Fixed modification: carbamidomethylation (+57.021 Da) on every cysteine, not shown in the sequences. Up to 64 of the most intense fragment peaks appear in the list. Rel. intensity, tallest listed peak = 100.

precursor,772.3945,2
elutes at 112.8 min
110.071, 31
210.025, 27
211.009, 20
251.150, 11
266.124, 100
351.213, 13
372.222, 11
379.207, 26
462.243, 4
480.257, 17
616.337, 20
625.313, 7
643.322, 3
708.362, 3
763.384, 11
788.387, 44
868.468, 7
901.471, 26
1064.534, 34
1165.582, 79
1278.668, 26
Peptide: AGHLTYLGDAEIGAR (0.99)
Modifications: none
Elemental formula: C67H106N20O22
Theoretical neutral mass: 1542.7791 Da
Mass error: -3.0 ppm
Matched intensity: 87%
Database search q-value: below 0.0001
Taxon: Pseudomonas putida
Fragment ions: imm. H 110.071 | internal HL 251.150 | b3 266.124 | a4 351.213 | b4 379.207 | b5-H2O 462.243 | b5 480.257 | y6 616.337 | b6-H2O 625.313 | b6 643.322 | y13 2+ 708.362 | precursor-H2O 2+ 763.384 | y8 788.387 | y9 901.471 | y10 1064.534 | y11 1165.582 | y12 1278.668

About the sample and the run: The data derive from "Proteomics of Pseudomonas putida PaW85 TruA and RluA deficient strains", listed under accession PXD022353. The sample analysed here came from Pseudomonas putida KT2440. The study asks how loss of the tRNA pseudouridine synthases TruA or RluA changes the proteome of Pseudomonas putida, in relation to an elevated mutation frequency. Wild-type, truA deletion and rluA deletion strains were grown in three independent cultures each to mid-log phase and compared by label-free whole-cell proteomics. Sample conditions: strain: PaW85 (KT2440 isogenic); material: whole cells; genotype: rluA deletion; medium: M9 glucose + casamino acids; time: mid-log phase. Proteolytic enzyme: trypsin. The instrument in this experiment was LTQ Orbitrap XL.